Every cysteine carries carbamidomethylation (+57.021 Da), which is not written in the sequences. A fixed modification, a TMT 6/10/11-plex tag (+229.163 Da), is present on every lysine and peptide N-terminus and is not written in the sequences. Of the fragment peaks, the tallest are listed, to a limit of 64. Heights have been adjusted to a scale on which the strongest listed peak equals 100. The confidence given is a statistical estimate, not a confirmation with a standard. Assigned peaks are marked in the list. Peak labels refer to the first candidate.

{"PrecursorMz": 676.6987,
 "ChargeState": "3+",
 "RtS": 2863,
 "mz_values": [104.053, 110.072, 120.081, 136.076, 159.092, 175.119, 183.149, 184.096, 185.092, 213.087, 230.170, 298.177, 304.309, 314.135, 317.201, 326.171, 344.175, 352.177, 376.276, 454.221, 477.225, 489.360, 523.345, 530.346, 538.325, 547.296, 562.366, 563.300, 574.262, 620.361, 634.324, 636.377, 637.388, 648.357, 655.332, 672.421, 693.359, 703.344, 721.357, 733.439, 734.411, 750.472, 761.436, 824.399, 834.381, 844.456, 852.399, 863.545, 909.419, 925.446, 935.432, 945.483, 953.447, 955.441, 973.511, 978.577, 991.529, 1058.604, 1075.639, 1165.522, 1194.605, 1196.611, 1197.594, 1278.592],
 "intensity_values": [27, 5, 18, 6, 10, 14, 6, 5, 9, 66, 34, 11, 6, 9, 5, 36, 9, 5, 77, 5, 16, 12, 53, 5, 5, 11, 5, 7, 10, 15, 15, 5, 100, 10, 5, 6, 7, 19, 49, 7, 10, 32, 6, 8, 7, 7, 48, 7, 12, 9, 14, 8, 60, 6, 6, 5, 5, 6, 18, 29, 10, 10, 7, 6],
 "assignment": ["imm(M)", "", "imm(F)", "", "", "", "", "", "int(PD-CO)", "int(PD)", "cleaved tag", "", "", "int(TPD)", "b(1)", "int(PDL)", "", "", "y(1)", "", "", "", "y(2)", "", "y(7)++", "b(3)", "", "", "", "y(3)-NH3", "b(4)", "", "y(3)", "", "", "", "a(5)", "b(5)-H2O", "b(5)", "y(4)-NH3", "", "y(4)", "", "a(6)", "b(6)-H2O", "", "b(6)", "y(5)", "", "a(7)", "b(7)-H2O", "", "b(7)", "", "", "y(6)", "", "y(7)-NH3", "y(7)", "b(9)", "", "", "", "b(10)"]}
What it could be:
* STESSMTPDLLNFK	0.99
Molecular formula: C83[13C]8H148N18[15N]2O29S; Calculated mass: 2027.0651 Da; Share of listed intensity explained: 77%; Protein match: Myosin phosphatase Rho-interacting protein (Mprip, Q9ERE6); Species: Rattus norvegicus; Stretches of unproven order: T2-E3

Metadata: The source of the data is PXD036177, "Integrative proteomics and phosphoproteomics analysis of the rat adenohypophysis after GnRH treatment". This sample is of Rattus norvegicus origin. Recorded for this sample: material: adenohypophysis; multiplexed conditions: negative control and GnRH (gonadorelin) treated. Digested with trypsin. The measurements used Q Exactive HF as the mass spectrometer and HCD for fragmentation.